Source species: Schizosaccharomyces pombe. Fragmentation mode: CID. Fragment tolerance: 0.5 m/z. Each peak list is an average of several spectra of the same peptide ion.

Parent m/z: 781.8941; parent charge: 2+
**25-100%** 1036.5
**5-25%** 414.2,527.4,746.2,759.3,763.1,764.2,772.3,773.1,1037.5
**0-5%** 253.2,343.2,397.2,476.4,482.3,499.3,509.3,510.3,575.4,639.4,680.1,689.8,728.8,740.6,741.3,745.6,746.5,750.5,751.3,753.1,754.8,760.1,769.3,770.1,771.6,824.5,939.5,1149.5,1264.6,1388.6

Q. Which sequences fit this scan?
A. AINDLPDANYSTIR
Confidence: secure

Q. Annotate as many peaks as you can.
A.
1036.5: y9
527.4: b5
1037.5: y9 M+1
414.2: b4
746.5: y13²⁺
689.8: y12²⁺
499.3: a5
1149.5: y10
824.5: y7
476.4: y4
1388.6: b13
1264.6: y11
510.3: b5-NH3
639.4: y5
397.2: b4-NH3
509.3: b5-H2O
939.5: y8
575.4: y10²⁺

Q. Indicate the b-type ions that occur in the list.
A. b4, b5 and b13.